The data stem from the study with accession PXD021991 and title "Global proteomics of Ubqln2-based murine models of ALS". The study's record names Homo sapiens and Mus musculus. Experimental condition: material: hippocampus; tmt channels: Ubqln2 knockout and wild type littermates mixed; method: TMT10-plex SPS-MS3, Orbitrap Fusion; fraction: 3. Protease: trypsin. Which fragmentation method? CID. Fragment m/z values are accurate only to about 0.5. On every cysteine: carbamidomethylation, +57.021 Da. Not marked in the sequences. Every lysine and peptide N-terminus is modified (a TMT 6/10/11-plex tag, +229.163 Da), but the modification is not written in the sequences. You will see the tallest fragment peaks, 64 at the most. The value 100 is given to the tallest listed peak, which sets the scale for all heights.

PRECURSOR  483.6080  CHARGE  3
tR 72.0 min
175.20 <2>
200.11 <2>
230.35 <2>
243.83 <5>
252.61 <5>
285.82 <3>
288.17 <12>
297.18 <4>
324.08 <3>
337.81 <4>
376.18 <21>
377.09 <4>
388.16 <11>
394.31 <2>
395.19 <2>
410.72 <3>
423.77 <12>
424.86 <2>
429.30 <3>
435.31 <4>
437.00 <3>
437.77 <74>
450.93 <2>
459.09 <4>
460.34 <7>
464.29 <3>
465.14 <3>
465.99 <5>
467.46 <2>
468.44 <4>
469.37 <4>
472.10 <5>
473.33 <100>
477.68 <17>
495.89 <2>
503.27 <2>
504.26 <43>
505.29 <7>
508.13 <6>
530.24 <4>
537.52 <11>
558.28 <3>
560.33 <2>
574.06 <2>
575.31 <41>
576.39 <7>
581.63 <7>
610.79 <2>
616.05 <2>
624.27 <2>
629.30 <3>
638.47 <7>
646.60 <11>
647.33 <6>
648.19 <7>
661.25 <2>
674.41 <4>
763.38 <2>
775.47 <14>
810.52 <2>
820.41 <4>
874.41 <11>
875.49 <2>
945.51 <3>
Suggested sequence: AWCQVAQK (0.80); or TATATLMLQNR (0.15)
The fragments do not clearly separate these candidates.
Assigned peaks under the best match:
376.18 y1
504.26 y2
252.61 y2++
575.31 y3
288.17 y3++
674.41 y4
337.81 y4++
647.33 b3
775.47 b4
388.16 b4++
874.41 b5
437.77 b5++
945.51 b6
473.33 b6++
537.52 b7++
558.28 y3-NH3
629.30 b3-H2O
477.68 precursor-H2O+++
377.09 y1 isotope
505.29 y2 isotope
576.39 y3 isotope
875.49 b5 isotope